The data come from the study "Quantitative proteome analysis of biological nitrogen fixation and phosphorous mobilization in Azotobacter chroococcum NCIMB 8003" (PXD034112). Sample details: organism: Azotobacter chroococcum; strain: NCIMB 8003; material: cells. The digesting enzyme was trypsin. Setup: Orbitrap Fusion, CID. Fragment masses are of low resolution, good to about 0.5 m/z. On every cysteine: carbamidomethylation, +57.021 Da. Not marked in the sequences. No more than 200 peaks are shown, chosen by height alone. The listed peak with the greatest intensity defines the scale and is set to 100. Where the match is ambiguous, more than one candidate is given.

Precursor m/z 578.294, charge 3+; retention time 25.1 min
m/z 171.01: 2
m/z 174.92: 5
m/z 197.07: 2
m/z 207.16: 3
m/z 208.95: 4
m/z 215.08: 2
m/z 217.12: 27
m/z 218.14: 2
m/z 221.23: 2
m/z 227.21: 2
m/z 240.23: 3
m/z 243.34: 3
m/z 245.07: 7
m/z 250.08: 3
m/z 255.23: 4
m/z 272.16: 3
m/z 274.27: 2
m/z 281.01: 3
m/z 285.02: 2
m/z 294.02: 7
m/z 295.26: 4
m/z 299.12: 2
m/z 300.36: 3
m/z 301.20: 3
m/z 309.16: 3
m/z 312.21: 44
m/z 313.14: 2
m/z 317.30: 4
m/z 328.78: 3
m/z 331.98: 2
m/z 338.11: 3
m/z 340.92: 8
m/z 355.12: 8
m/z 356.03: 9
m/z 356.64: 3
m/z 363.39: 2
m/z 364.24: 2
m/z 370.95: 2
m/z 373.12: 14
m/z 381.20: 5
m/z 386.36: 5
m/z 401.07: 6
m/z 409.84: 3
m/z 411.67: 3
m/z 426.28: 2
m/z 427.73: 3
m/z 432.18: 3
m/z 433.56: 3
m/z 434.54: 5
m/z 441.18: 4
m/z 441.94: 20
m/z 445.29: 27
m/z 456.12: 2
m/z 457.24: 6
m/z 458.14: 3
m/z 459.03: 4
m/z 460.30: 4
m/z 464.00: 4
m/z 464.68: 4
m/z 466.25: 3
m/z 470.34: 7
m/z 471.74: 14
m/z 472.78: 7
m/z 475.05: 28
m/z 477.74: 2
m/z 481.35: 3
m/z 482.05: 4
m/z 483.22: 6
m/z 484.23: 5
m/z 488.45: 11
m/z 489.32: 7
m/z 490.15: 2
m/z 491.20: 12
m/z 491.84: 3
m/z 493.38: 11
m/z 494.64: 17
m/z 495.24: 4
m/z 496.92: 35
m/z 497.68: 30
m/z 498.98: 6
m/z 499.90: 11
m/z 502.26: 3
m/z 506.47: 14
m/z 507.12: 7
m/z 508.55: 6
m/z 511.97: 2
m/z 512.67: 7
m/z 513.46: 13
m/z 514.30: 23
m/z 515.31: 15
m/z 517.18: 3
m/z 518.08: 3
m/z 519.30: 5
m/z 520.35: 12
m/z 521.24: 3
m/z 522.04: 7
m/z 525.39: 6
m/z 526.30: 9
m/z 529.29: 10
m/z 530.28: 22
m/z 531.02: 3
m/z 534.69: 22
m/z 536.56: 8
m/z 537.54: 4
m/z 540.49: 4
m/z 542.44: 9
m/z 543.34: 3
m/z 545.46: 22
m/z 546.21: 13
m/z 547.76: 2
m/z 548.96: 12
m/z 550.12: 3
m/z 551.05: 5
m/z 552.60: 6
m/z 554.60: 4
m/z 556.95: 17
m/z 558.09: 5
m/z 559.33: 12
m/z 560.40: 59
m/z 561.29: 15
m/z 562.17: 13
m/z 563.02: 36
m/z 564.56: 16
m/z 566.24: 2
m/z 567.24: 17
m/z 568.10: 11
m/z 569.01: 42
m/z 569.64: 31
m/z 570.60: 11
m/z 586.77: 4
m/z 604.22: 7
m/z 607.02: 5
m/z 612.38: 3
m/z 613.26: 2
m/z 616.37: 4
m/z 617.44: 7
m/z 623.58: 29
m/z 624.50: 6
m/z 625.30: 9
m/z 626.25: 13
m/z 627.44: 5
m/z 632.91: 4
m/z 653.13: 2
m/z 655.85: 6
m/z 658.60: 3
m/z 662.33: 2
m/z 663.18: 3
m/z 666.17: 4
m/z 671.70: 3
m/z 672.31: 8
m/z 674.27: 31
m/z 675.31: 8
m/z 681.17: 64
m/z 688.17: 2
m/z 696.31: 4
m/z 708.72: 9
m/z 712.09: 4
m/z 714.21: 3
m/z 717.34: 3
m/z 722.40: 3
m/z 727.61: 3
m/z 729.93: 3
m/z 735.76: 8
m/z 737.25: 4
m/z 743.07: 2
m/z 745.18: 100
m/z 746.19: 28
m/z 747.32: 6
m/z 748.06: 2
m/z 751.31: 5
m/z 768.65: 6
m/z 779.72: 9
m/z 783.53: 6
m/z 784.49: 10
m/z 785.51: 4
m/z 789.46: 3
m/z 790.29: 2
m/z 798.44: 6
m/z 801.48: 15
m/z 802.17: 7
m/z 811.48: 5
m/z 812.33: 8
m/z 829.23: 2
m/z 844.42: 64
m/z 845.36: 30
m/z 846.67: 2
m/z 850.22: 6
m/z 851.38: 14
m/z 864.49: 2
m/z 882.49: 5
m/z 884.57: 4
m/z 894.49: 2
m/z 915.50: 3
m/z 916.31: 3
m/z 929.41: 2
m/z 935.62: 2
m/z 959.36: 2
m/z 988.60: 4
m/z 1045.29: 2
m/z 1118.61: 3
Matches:
#1 MLKDSFEHAGGDKAAR	99%
Calculated mass: 1731.8363 Da
Cleavages seen: 12 of 15
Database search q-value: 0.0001
Residues the ladder does not order: S5-F6
Ions assigned: y(14)^2 or y(8) (745.18), y(13)^2 (681.17), y(5) (560.40), y(14)^3 or b(14)^3 (496.92), y(7) (674.27), y(12)^2 (623.58), a(2) (217.12), y(4) (445.29), y(15)^3 (534.69), b(9)^2 (530.28), y(9)^2 (441.94), b(8)^2 (494.64), y(5) iso1 (561.29), y(15)^2 (801.48), b(3) or y(8)^2 (373.12), b(7) (851.38), y(10)^2 (506.47), b(13)^2 (708.72), b(15)^2 (779.72), b(3)-H2O (355.12), y(7) iso1 (675.31), b(2) (245.07), y(9) (882.49), b(6) (722.40)